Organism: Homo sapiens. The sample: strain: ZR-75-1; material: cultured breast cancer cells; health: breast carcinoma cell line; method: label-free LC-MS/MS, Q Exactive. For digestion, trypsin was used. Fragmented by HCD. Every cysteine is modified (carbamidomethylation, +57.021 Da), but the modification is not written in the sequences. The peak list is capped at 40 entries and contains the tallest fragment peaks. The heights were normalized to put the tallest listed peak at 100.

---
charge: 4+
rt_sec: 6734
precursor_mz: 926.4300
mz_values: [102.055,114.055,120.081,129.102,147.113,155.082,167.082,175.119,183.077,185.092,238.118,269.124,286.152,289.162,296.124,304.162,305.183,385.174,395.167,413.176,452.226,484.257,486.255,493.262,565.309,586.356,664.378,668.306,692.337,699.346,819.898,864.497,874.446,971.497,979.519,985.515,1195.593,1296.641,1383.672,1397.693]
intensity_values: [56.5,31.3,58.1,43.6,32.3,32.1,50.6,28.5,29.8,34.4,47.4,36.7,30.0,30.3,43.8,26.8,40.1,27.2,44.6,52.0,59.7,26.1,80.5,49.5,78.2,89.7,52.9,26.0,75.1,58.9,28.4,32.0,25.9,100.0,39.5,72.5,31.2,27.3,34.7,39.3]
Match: MAEPSAATQSHSISSSSFGAEPSAPGGGGSPGACPALGTK picked at isotope +1
Probability correct: 0.60
Peak annotations: Imm-E = 102.055; Imm-F = 120.081; y_1-H2O = 129.102; y_1 = 147.113; int PGGG = 269.124; y_3 = 305.183; int AEPS = 385.174; int PGGGGS = 413.176; y_10 2+ = 486.255; y_6 = 586.356; y_16 2+ = 692.337; y_19 2+ = 819.898; y_9 = 874.446; y_10 = 971.497; y_16 = 1383.672